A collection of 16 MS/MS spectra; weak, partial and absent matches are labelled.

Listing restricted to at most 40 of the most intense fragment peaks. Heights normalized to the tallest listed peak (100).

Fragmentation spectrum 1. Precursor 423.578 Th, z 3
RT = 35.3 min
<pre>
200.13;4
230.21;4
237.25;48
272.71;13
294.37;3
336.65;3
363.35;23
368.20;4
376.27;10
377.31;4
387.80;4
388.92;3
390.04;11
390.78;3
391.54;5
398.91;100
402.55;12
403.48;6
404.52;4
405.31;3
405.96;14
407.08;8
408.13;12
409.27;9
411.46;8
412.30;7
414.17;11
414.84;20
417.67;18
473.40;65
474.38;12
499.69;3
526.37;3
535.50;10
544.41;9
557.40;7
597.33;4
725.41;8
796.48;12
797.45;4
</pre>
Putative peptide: AQASAPAQAPK(+229.16) (confident, 99%)
Organism: Mus musculus
Annotation:
  200.13 b2
  237.25 y2^2
  272.71 y3^2
  363.35 b8^2
  376.27 y1
  377.31 y1 M+1
  390.04 b9-H2O^2
  398.91 b9^2
  417.67 p-H2O^3
  473.40 y2
  474.38 y2 M+1
  535.50 y9^2
  544.41 y3
  597.33 b7
  725.41 b8
  796.48 b9
  797.45 b9 M+1

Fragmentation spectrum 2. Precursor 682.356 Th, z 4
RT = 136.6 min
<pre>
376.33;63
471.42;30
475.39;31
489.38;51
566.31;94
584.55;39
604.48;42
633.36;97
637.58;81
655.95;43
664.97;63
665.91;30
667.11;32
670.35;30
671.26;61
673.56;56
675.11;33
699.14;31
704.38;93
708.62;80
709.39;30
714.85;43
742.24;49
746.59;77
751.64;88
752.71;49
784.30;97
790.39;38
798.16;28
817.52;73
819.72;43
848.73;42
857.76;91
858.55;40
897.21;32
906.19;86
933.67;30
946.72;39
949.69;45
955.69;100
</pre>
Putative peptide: none found

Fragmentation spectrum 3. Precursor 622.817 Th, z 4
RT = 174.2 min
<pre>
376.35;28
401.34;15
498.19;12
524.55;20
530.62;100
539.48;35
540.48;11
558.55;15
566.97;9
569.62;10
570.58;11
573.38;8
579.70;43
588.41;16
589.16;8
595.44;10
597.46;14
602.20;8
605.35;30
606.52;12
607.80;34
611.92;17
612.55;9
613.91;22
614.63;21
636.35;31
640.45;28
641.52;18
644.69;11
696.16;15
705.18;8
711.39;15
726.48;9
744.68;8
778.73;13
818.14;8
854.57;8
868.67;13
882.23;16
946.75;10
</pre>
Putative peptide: (+229.16)-NGPVEGAFTVFSDFLTYK(+229.16) and a calcium ion in place of two protons (+37.947 Da), position not fixed by the fragments (fairly confident, 90%)
Organism: Mus musculus
Annotation:
  376.35 y1
  401.34 b2
  539.48 y2
  540.48 y2 M+1
  597.46 b4
  640.45 y3
  726.48 b5
  744.68 y10^2
  818.14 y11^2
  854.57 b7
  868.67 b14^2
  882.23 y13^2
  946.75 y14^2

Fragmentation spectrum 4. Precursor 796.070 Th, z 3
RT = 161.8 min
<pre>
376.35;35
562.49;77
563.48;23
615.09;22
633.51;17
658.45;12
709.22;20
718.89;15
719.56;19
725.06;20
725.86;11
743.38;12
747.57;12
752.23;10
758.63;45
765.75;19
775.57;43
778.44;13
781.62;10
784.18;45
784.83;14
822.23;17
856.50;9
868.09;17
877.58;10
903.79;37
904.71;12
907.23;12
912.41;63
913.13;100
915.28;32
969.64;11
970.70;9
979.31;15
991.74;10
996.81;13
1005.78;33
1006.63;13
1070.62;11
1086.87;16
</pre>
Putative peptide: no peptide assigned

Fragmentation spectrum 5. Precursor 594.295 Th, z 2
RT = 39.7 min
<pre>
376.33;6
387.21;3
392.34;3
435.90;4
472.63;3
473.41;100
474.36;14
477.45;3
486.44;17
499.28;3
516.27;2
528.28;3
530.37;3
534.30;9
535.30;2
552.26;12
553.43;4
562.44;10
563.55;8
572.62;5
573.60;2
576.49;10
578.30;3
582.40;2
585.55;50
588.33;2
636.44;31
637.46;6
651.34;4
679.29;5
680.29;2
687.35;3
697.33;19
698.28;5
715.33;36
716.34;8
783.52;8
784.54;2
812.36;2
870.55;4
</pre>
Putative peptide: TDTSM(+15.99)YPK(+229.16) (confident, 99%)
Organism: Mus musculus
Annotation:
  376.33 y1
  387.21 b4-H2O
  392.34 y4^2
  435.90 y5^2
  473.41 y2
  474.36 y2 M+1
  486.44 y6^2
  534.30 b5-H2O
  535.30 b5-H2O M+1
  552.26 b5
  553.43 b5 M+1
  585.55 p-H2O^2
  636.44 y3
  637.46 y3 M+1
  687.35 a6
  697.33 b6-H2O
  698.28 b6-H2O M+1
  715.33 b6
  716.34 b6 M+1
  783.52 y4
  784.54 y4 M+1
  812.36 b7
  870.55 y5

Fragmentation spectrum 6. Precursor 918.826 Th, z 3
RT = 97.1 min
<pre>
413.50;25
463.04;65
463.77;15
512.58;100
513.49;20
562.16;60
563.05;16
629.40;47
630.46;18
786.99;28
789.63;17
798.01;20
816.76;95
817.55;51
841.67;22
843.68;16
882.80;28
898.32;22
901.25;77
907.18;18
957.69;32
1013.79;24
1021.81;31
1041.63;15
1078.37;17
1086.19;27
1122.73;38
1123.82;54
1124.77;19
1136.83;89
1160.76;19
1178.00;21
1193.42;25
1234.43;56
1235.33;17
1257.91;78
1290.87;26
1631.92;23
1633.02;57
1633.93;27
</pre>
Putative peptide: (+229.16)-YHVPVVVVPEGSTSDTQ(+0.98)EQAILR (doubtful, 30%); or (+229.16)-YHVPVVVVPEGSTSDTQEQAILR with an M+1 precursor (doubtful, 30%); or (+229.16)-YHVPVVVVPEGSTSDTQEQ(+0.98)AILR (doubtful, 5%)
Annotation for the leading candidate:
  413.50 b5^2
  463.04 b6^2
  512.58 b7^2
  562.16 b8^2
  629.40 b3
  630.46 b3 M+1
  816.76 y15^2
  898.32 b15^2
  907.18 y17-H2O^2
  1013.79 b17^2
  1078.37 b18^2
  1122.73 b8
  1178.00 b20^2
  1234.43 b21^2
  1290.87 b22^2
  1633.02 y15
  1633.93 y15 M+1

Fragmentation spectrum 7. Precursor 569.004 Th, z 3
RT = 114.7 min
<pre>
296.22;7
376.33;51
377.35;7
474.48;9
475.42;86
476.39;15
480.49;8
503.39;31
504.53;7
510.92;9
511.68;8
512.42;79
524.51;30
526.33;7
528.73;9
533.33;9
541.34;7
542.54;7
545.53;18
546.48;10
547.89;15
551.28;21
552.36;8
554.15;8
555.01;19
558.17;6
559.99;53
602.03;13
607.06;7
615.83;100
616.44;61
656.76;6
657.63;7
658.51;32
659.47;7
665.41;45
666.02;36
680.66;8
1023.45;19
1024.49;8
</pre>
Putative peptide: (+229.16)-VN(+0.98)TIPGFDGVVK(+229.16) (tentative, 50%)
Annotation:
  376.33 y1
  377.35 y1 M+1
  475.42 y2
  476.39 y2 M+1
  480.49 b7^2
  524.51 y8^2
  545.53 b3
  607.06 b10-H2O^2
  615.83 b10^2
  658.51 b4
  659.47 b4 M+1
  665.41 b11^2

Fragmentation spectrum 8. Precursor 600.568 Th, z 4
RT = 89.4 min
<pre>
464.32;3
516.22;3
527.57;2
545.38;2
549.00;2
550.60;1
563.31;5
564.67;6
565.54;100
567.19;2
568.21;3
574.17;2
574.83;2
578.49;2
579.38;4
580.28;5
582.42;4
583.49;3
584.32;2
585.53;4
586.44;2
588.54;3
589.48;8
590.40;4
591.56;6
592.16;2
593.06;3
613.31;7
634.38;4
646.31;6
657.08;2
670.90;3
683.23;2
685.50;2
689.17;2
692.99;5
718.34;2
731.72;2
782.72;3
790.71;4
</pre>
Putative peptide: no reliable match

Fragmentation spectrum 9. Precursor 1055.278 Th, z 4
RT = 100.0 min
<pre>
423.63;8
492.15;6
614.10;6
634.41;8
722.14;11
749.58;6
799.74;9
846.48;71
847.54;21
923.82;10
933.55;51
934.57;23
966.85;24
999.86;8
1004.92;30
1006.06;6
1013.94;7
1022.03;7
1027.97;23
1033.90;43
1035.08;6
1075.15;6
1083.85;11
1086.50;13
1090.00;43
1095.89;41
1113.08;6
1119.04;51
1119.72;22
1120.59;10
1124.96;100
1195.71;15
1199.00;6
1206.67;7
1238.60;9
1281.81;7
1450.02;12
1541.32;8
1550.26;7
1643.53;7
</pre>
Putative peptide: (+229.16)-RPAGQ(+0.98)QDEDTDK(+229.16)LLASPDASTLENSWSPDEEK(+229.16) (doubtful, 35%); or (+229.16)-RPAGQQ(+0.98)DEDTDK(+229.16)LLASPDASTLENSWSPDEEK(+229.16) (doubtful, 35%); or (+229.16)-RPAGQQDEDTDK(+229.16)LLASPDASTLEN(+0.98)SWSPDEEK(+229.16) (doubtful, 5%)
The site of the modification is ambiguous.
Annotation for the leading candidate:
  634.41 y3
  749.58 y4
  799.74 b18^3
  846.48 y5
  847.54 y5 M+1
  923.82 b22^3
  933.55 y6
  934.57 y6 M+1
  966.85 b23^3
  1004.92 b24^3
  1033.90 b25^3
  1119.72 y7
  1120.59 y7 M+1
  1124.96 b27^3
  1195.71 b29^3
  1199.00 b18^2
  1206.67 y8
  1238.60 b30^3
  1281.81 b31^3
  1450.02 b23^2
  1541.32 b25-H2O^2
  1550.26 b25^2
  1643.53 b26^2

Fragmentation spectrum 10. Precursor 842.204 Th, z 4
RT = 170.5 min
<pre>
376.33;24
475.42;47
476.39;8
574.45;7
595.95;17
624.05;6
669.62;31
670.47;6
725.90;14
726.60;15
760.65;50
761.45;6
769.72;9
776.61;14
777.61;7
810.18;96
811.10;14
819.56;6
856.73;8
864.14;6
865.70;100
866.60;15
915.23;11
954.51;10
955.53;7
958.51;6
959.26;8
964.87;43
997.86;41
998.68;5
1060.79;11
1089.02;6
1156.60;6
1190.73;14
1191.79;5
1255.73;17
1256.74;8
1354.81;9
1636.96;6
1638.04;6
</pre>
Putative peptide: (+229.16)-GLYGINEDVFLSVPC(+57.02)ILGQN(+0.98)GISDVVK(+229.16) (leaning, 80%); or (+229.16)-GLYGINEDVFLSVPC(+57.02)ILGQ(+0.98)NGISDVVK(+229.16) (doubtful, 5%)
The site of the modification is ambiguous.
Organism: Mus musculus
Annotation for the leading candidate:
  376.33 y1
  475.42 y2
  476.39 y2 M+1
  574.45 y3
  624.05 y10^2
  669.62 b10^2
  725.90 b11^2
  769.72 b12^2
  776.61 y5
  777.61 y5 M+1
  810.18 b13-H2O^2
  856.73 y14-H2O^2
  865.70 y14^2
  915.23 y15^2
  1060.79 b17^2
  1190.73 b9
  1191.79 b9 M+1
  1636.96 b13
  1638.04 b13 M+1

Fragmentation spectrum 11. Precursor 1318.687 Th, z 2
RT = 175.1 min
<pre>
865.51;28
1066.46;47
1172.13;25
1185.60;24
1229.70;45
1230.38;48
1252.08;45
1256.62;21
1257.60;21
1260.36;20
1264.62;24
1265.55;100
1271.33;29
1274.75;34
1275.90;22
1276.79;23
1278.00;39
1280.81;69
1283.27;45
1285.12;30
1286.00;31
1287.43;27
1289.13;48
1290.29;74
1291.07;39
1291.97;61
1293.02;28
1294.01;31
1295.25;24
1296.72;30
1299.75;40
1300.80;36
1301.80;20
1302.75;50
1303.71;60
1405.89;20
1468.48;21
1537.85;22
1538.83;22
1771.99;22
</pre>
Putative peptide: (+229.16)-GAFPPVWNPLAYLDYNNLWR with an M+1 precursor (tentative, 55%)
Annotation:
  865.51 y6
  1066.46 y17^2
  1256.62 y9
  1537.85 y12
  1538.83 y12 M+1

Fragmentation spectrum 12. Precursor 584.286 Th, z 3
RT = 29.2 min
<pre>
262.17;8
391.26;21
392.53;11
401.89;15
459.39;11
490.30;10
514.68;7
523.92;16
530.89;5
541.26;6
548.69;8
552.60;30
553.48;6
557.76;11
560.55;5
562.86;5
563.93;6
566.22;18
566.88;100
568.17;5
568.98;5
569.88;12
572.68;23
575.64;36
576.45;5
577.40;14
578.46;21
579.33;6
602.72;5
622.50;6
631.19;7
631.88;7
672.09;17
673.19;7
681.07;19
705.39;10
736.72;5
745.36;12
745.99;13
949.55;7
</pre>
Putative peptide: K(+229.16)GSGGGEDEQSVESR (fairly confident, 85%); or (+229.16)-KGSGGGEDEQSVESR (doubtful, 15%)
The site of the modification is ambiguous.
Organism: Mus musculus
Annotation for the leading candidate:
  262.17 y2
  391.26 y3
  401.89 b7^2
  459.39 b8^2
  490.30 y4
  523.92 b9^2
  530.89 y9-H2O^2
  541.26 b4-H2O
  568.17 y10^2
  577.40 y5
  578.46 p-H2O^3
  622.50 b11-H2O^2
  672.09 b12-H2O^2
  681.07 b12^2
  705.39 y6
  745.36 b13^2
  949.55 y8

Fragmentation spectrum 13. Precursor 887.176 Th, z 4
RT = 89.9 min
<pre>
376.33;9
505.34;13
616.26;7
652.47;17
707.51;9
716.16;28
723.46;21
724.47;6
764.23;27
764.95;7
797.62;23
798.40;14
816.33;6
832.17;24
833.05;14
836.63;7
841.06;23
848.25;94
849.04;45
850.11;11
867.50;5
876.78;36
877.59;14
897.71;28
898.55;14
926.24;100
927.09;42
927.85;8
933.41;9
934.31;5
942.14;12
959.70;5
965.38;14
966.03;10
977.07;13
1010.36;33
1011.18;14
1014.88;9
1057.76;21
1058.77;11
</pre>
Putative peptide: (+229.16)-NSMHVDMADEAYSIGPAPSQQSYLAM(+15.99)EK(+229.16) with an M+1 precursor (leaning, 80%); or (+229.16)-N(+0.98)SMHVDMADEAYSIGPAPSQQSYLAM(+15.99)EK(+229.16) (doubtful, 5%)
Organism: Mus musculus
Annotation for the leading candidate:
  376.33 y1
  505.34 y2
  616.26 b9^2
  652.47 y3
  723.46 y4
  724.47 y4 M+1
  764.23 y11^2
  797.62 b12^2
  836.63 y5
  841.06 b13^2
  848.25 y13^2
  867.50 y14-H2O^2
  876.78 y14^2
  897.71 b14^2
  926.24 b15^2
  933.41 y15^2
  1010.36 b17^2

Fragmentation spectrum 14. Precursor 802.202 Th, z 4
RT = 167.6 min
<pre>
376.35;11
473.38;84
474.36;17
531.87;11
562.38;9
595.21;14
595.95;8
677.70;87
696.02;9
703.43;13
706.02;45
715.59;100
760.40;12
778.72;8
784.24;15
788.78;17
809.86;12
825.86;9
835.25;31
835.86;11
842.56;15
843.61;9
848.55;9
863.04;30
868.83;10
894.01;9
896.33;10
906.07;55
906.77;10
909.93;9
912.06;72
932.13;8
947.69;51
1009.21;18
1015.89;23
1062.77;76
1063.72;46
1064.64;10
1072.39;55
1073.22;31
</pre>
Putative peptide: (+229.16)-AFAPILPHLAEEVFQHIPYVTEPK(+229.16) with an M+1 precursor (leaning, 75%); or (+229.16)-AFAPILPHLAEEVFQ(+0.98)HIPYVTEPK(+229.16) (doubtful, 5%)
The extra dalton could be deamidation or an isotope peak.
Annotation for the leading candidate:
  376.35 y1
  473.38 y2
  474.36 y2 M+1
  531.87 y7^2
  677.70 b16^3
  703.43 y4
  760.40 b12^2
  788.78 y18^3
  809.86 b13^2
  835.25 b20^3 or y12-H2O^2
  842.56 b6
  843.61 b6 M+1
  868.83 b21^3
  896.33 y21^3
  1015.89 b16^2
  1062.77 y7
  1063.72 y7 M+1
  1072.39 b17^2

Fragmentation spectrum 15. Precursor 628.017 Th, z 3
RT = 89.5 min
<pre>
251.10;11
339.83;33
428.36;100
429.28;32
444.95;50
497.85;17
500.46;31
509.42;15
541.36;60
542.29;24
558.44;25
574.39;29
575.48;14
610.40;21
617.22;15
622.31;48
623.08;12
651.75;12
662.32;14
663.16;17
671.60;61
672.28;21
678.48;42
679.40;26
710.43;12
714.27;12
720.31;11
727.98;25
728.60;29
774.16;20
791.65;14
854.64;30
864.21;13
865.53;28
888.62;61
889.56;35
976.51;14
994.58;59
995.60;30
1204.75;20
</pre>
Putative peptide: unassigned

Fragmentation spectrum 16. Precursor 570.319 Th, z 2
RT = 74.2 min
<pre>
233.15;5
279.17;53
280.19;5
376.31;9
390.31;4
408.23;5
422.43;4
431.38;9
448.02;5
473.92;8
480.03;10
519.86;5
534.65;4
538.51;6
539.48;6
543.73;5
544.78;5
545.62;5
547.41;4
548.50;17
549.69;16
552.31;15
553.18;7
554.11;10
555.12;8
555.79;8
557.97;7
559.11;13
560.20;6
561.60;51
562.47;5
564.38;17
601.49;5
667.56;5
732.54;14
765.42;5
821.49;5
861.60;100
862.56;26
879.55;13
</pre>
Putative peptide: FLNK(+229.16)EPY (confident, 98%)
Organism: Mus musculus
Annotation:
  233.15 a2
  279.17 y2
  390.31 y3-H2O
  408.23 y3
  431.38 b5^2 or y5-H2O^2
  480.03 b6^2
  561.60 p-H2O^2
  732.54 b4
  765.42 y4
  861.60 b5
  862.56 b5 M+1
  879.55 y5

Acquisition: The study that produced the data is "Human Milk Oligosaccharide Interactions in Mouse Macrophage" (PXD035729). Organism of origin: Mus musculus. Recorded for this sample: strain: RAW 264.7; material: macrophage cells; extract: streptavidin enrichment of probe-crosslinked proteins. The enzyme used for digestion was trypsin. The experiment used CID for fragmentation. Fragment masses are of low resolution, good to about 0.5 m/z.